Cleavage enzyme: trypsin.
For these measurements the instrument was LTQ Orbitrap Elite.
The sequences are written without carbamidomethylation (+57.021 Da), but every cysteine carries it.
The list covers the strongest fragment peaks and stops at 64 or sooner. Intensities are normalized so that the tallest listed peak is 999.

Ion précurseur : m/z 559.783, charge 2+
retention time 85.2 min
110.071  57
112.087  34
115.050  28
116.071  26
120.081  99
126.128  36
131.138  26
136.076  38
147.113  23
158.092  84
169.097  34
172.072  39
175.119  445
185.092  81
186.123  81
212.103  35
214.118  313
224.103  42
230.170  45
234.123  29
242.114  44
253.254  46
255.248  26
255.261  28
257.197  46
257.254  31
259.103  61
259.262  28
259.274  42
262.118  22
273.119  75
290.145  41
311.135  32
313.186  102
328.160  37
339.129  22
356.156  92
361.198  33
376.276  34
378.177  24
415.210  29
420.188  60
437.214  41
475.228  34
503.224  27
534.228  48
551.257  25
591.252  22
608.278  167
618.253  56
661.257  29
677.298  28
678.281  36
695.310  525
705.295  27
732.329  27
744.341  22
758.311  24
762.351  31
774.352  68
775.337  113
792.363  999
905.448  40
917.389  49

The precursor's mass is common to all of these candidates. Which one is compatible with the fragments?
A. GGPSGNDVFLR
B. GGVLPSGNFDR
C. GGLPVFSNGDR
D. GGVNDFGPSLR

B. How many b and y ions does each candidate match? 4 for A, 10 for B, 4 for C and 6 for D.

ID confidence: 99%
Ion assignments: 112.087: Imm-R-NH3, 115.050: b2, 120.081: Imm-F, 158.092: y1-NH3, 172.072: internal GN, 175.119: y1, 185.092: internal PS, 186.123: a3, 214.118: b3, 224.103: internal PSG-H2O, 234.123: internal NF-CO, 242.114: internal PSG, 259.103: internal SGN, 262.118: internal NF, 273.119: y2-NH3, 290.145: y2, 356.156: internal PSGN, 420.188: y3-NH3, 437.214: y3, 503.224: internal PSGNF, 534.228: y4-NH3, 551.257: y4, 591.252: y5-NH3, 608.278: y5, 618.253: internal PSGNFD, 677.298: y6-H2O, 678.281: y6-NH3, 695.310: y6, 774.352: y7-H2O, 775.337: y7-NH3, 792.363: y7, 905.448: y8